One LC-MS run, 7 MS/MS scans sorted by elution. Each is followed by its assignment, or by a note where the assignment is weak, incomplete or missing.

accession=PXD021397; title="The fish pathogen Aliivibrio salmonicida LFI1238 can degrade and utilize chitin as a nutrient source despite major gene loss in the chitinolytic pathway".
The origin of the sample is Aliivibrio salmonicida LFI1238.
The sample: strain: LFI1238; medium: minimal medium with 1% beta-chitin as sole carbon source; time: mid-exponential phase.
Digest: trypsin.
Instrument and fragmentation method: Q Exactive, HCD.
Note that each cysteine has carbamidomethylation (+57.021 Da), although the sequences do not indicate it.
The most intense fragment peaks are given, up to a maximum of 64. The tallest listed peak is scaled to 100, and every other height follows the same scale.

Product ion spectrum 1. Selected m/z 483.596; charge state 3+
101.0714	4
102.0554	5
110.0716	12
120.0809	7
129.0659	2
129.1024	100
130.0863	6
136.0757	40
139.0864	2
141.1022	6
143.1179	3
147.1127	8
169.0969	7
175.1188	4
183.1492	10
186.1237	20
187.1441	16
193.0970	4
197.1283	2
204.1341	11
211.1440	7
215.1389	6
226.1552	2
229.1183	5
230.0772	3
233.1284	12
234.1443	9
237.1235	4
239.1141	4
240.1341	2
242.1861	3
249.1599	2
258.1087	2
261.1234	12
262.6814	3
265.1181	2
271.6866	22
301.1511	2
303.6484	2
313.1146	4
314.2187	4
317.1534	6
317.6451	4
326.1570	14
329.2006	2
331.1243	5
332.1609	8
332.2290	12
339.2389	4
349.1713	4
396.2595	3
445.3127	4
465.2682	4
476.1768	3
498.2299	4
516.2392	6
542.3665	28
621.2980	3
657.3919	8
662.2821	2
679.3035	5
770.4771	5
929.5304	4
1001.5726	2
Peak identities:
129.1024  y1-H2O
130.0863  y1-NH3
136.0757  immonium Y
147.1127  y1
169.0969  b2-NH3
186.1237  b2
204.1341  y2
271.6866  y5++
301.1511  b3
313.1146  int. N[+0.9840]NT-H2O
314.2187  y3-H2O
329.2006  y6++
331.1243  int. N[+0.9840]NT
332.2290  y3
339.2389  int. PIK
396.2595  int. PIKG
445.3127  y4
498.2299  b5-H2O
516.2392  b5
542.3665  y5
657.3919  y6
662.2821  b6-NH3
679.3035  b6
770.4771  y7
Putative IDs:
- GKN[+0.9840]NTYLDPIKGK, 90%
- GKNN[+0.9840]TYLDPIKGK, 10%
These differ only in where the modification sits.
Chemical formula: C64H105N17O21 | Calculated mass: 1447.7671 Da | Intensity explained: 60% | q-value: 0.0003 | Protein: TonB-dependent iron-siderophore receptor (VSAL_I0137, B6EP95) | Position in protein: 511-523 | Taxon: Aliivibrio salmonicida | Observed mass: 1447.766 Da

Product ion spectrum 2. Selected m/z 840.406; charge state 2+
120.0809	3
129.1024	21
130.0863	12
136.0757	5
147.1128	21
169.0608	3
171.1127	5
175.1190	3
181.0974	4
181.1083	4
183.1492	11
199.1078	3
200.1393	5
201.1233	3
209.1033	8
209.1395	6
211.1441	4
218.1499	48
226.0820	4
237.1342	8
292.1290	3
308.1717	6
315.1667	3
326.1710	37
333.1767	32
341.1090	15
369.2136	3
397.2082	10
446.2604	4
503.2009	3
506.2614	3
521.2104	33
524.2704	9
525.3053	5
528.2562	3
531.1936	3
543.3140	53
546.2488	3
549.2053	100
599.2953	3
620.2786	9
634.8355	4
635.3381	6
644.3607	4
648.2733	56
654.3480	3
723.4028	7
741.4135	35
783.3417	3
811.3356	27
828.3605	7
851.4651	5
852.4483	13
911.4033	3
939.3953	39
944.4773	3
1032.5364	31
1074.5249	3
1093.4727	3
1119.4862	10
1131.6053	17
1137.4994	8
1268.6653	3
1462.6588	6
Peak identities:
129.1024  y1-H2O
130.0863  y1-NH3
136.0757  immonium Y
147.1128  y1
169.0608  b2
171.1127  int. PT-CO
181.0974  int. PT-H2O
181.1083  int. AH-CO
183.1492  int. PI-CO
199.1078  int. PT
200.1393  y2-H2O
201.1233  y2-NH3
209.1033  int. AH
209.1395  int. HV-CO
211.1441  int. PI
218.1499  y2
226.0820  b3
237.1342  int. HV
292.1290  int. YQ
308.1717  int. AHV
315.1667  y3-H2O
326.1710  int. PID
333.1767  y3
341.1090  b4
397.2082  int. PIDA
446.2604  y4
521.2104  a6
524.2704  int. PTPID
525.3053  y5-H2O
528.2562  int. HVYQ
531.1936  b6-H2O
543.3140  y5
549.2053  b6
620.2786  a7
634.8355  y11++
635.3381  y11++ isotope
644.3607  y6
648.2733  b7
723.4028  y7-H2O
741.4135  y7
783.3417  a8
811.3356  b8
851.4651  y8-H2O
852.4483  y8-NH3
911.4033  a9
939.3953  b9
1032.5364  y9
1119.4862  b11-H2O
1131.6053  y10
1137.4994  b11
1268.6653  y11
1462.6588  b14
Putative IDs:
- AN[-17.0265]GDAHVYQPTPIDAK, 70%
- other, 30%
Observed mass: 1678.797 Da

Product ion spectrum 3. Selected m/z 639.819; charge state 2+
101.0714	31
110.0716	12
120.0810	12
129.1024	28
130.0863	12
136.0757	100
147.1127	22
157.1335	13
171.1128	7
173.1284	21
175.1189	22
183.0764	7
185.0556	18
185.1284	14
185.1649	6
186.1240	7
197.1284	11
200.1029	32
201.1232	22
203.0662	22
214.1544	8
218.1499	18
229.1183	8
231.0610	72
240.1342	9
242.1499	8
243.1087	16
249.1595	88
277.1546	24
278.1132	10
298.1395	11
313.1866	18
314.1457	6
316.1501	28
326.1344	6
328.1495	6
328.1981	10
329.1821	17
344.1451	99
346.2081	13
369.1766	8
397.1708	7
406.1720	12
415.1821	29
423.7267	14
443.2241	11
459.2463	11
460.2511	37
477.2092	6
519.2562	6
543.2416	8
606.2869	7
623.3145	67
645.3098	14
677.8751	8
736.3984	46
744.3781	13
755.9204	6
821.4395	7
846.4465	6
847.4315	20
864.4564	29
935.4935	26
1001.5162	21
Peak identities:
101.0714  immonium Q
129.1024  y1-H2O
130.0863  y1-NH3
136.0757  immonium Y
147.1127  y1
157.1335  int. LA-CO
185.1284  int. LA
200.1029  int. AQ
201.1232  y2-NH3
203.0662  a2
214.1544  int. QI-CO
218.1499  y2
229.1183  int. DL
231.0610  b2
242.1499  int. QI
243.1087  int. NQ
249.1595  int. IY-CO
277.1546  int. IY
278.1132  int. YN
313.1866  int. LAQ
314.1457  int. NQA
316.1501  a3
326.1344  b3-H2O
328.1981  y3-H2O
329.1821  y3-NH3
344.1451  b3
346.2081  y3
397.1708  b4-H2O
406.1720  int. YNQ
415.1821  b4
443.2241  y4-NH3
460.2511  y4
477.2092  int. YNQA
519.2562  int. QIYN
543.2416  b5
606.2869  y5-NH3
623.3145  y5
736.3984  y6
847.4315  y7-NH3
864.4564  y7
935.4935  y8
Putative IDs:
- DDLAQIYNQAK, 99%
Chemical formula: C55H87N15O20 | Calculated mass: 1277.6252 Da | Intensity explained: 80% | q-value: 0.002 | Protein: Outer membrane protein TolC (tolC, B6ELZ6) | Position in protein: 23-33 | Taxon: Aliivibrio salmonicida | Observed mass: 1277.623 Da

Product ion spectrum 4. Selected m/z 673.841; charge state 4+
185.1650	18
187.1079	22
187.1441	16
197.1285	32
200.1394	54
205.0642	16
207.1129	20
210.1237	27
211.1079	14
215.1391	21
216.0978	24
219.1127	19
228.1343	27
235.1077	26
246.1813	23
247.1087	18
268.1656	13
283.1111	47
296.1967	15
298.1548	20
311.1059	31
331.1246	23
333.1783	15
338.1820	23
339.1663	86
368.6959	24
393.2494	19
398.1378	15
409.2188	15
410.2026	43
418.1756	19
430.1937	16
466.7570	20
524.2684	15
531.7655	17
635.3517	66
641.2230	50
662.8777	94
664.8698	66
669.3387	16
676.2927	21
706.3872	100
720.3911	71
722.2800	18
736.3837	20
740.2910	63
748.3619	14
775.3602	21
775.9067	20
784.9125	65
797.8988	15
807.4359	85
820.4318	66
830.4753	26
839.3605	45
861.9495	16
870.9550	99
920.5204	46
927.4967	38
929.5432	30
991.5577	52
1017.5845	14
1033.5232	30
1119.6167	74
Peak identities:
197.1285  y3++
246.1813  y2
247.1087  b2-CH4SO
283.1111  a2
311.1059  b2
331.1246  int. SQD
393.2494  y3
398.1378  b3
409.2188  int. GLHT
430.1937  int. SQDV
641.2230  b5
662.8777  y12++
669.3387  prec-H2O++++
676.2927  b6-CH4SO
720.3911  y13++
722.2800  b6-H2O
740.2910  b6
775.3602  b7-CH4SO
775.9067  y14-H2O++
784.9125  y14++
820.4318  y15++
839.3605  b7
861.9495  y16-H2O++
870.9550  y16++
927.4967  y17++
1017.5845  y9
Putative IDs:
- M[+15.9949]YSQDVVITAEN[+0.9840]GLHTRPAAQFVK, 99%
Chemical formula: C118H186N32O38S | Calculated mass: 2691.3327 Da | Intensity explained: 44% | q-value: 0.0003 | Protein: Phosphocarrier protein HPr (ptsH, B6EJR0) | Position in protein: 1-24 | Taxon: Aliivibrio salmonicida | Observed mass: 2691.335 Da

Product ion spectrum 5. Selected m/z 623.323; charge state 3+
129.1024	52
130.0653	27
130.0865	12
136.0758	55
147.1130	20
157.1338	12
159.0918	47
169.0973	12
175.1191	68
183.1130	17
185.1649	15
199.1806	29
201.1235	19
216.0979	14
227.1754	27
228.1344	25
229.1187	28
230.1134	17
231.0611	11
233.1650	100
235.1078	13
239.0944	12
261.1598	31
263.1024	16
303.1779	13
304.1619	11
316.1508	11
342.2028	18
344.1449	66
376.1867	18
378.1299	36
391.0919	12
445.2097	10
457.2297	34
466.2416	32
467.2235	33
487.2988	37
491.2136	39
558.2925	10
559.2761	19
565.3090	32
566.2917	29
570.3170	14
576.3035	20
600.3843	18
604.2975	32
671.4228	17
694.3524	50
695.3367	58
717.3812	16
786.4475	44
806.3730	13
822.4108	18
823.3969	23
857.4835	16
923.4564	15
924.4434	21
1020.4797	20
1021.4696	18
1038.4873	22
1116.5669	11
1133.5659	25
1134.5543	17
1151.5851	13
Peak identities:
136.0758  immonium Y
175.1191  y1
199.1806  int. LI-CO
201.1235  int. DL-CO
216.0979  int. NT
227.1754  int. LI
228.1344  int. LN
229.1187  int. DL
230.1134  int. TQ
231.0611  int. DD
233.1650  a2
235.1078  int. FD-CO
261.1598  b2
263.1024  int. FD
304.1619  y2
342.2028  int. DLI
344.1449  int. DDL
376.1867  b3
378.1299  int. FDD
457.2297  int. DDLI
467.2235  y3
491.2136  b4
566.2917  y4
576.3035  a5
604.2975  b5
695.3367  y5
717.3812  b6
806.3730  y6-NH3
823.3969  y6
924.4434  y7
1020.4797  y8-H2O
1038.4873  y8
1133.5659  y9-H2O
Putative IDs:
- LFDDLILNTQEVYQ[+0.9840]R, 70%
- LFDDLILNTQ[+0.9840]EVYQR, 15%
- LFDDLILN[+0.9840]TQEVYQR, 10%
These differ only in where the modification sits.
Protein: L-2,4-diaminobutyrate decarboxylase (VSAL_I0134, B6EP92) | Position in protein: 399-413 | Taxon: Aliivibrio salmonicida | Observed mass: 1866.947 Da

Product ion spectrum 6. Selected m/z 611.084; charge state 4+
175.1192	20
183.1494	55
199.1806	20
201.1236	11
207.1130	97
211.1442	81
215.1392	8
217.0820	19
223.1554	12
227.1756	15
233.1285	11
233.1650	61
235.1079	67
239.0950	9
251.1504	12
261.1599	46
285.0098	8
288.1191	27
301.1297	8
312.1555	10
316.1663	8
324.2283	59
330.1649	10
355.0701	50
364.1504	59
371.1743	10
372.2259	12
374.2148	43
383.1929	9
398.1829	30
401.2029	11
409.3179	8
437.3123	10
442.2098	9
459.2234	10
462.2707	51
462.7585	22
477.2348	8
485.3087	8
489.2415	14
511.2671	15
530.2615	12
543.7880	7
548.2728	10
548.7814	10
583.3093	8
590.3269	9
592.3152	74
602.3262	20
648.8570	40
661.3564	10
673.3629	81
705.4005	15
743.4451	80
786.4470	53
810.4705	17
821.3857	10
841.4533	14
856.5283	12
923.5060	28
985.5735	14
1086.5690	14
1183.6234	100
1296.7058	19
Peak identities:
175.1192  y1
183.1494  int. PL-CO
199.1806  int. LI-CO
201.1236  int. IS
211.1442  int. PL
217.0820  int. SE
223.1554  int. HI-CO
227.1756  int. LI
233.1650  a2
251.1504  int. HI
261.1599  b2
288.1191  int. SEA
301.1297  int. YH
312.1555  int. ISE-H2O
324.2283  int. PLI
330.1649  int. ISE
371.1743  int. CPL
374.2148  y3
398.1829  int. PYH
401.2029  int. ISEA
437.3123  int. PLIL
442.2098  int. ACPL
477.2348  int. FISE
489.2415  y4
511.2671  int. LPYH
543.7880  y9++
583.3093  y10-H2O++
592.3152  y10++
602.3262  y5
648.8570  y11++
661.3564  b6
673.3629  y6
705.4005  y12++
786.4470  y7
810.4705  y14++
821.3857  b7
923.5060  y8
1086.5690  y9
1183.6234  y10
1296.7058  y11
Putative IDs:
- LFISEACPLILPYHIALDQAR via the M+1 peak, 99%
Chemical formula: C113H178N28O30S | Calculated mass: 2439.2984 Da | Intensity explained: 65% | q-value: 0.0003 | Protein: Adenylosuccinate synthetase (purA, B6EMQ2) | Position in protein: 98-118 | Taxon: Aliivibrio salmonicida | Observed mass: 2440.307 Da (M+1 peak)

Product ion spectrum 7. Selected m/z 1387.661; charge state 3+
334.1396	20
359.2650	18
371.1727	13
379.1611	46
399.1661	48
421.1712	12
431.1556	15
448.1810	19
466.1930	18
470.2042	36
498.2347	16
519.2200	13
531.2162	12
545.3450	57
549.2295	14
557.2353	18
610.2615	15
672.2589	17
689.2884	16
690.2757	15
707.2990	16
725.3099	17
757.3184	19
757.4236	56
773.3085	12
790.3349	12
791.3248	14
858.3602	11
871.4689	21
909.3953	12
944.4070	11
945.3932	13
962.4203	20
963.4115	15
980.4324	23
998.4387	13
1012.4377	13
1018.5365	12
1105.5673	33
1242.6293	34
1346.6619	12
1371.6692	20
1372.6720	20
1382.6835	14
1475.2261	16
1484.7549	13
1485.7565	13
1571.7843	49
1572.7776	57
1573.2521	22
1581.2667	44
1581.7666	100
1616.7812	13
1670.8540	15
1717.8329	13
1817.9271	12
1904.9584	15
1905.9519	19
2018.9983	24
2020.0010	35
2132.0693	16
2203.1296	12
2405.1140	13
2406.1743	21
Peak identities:
359.2650  y3
379.1611  b3
399.1661  int. PDW
448.1810  b4-H2O
466.1930  b4
470.2042  int. APDW
498.2347  int. PDWV
545.3450  y4
549.2295  b5-H2O
557.2353  int. PDWAS
707.2990  b7-H2O
725.3099  b7
757.4236  y6
871.4689  y7
909.3953  b9-H2O
980.4324  b10-H2O
998.4387  b10
1018.5365  y8
1105.5673  y9
1242.6293  y10
1346.6619  y24++
1371.6692  y11
1372.6720  y11 isotope
1475.2261  y26++
1484.7549  y12
1485.7565  y12 isotope
1571.7843  y13
1572.7776  y13 isotope
1581.2667  y28++
1581.7666  y28++ isotope
1616.7812  y29++
1670.8540  y14
1717.8329  y31++
1817.9271  y15
1904.9584  y16
1905.9519  y16 isotope
2018.9983  y17
2020.0010  y17 isotope
2132.0693  y18
2203.1296  y19
Putative IDs:
- TNYSTSATTAPDWASAETTALNSFVSLEHSFNPDWVIK via the M+2 peak, 99%
Chemical formula: C186H272N46O63 | Calculated mass: 4157.9494 Da | Intensity explained: 75% | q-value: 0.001 | Protein: TonB-dependent iron-siderophore receptor (VSAL_I0137, B6EP95) | Position in protein: 281-318 | Taxon: Aliivibrio salmonicida | Observed mass: 4159.961 Da (M+2 peak)